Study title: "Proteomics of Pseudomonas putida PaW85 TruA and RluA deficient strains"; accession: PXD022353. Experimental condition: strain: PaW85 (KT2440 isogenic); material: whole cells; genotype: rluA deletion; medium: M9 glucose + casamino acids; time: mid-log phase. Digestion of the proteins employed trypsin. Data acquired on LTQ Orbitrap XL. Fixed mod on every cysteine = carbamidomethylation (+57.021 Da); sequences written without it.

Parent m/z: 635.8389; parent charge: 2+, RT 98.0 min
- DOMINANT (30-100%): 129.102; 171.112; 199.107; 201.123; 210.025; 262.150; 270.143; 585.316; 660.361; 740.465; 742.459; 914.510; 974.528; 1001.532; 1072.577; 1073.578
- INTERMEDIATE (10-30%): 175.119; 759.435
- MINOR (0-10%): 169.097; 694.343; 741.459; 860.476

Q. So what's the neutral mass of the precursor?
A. 1269.663 Da, calculated as (m/z − 1.00728) × 2.

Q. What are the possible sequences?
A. TPASGDAQLAALR - almost certain, 99%

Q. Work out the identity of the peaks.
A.
- y1, 175.12
- y7, 742.46
- y9, 914.51
- y10, 1001.53
- y11, 1072.58
- y12++, 585.32
- b2, 199.11
- b3, 270.14
- a2, 171.11
- internal PA, 169.10
- y11 iso1, 1073.58

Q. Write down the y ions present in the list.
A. y1, y7, y9, y10, y11 and y12.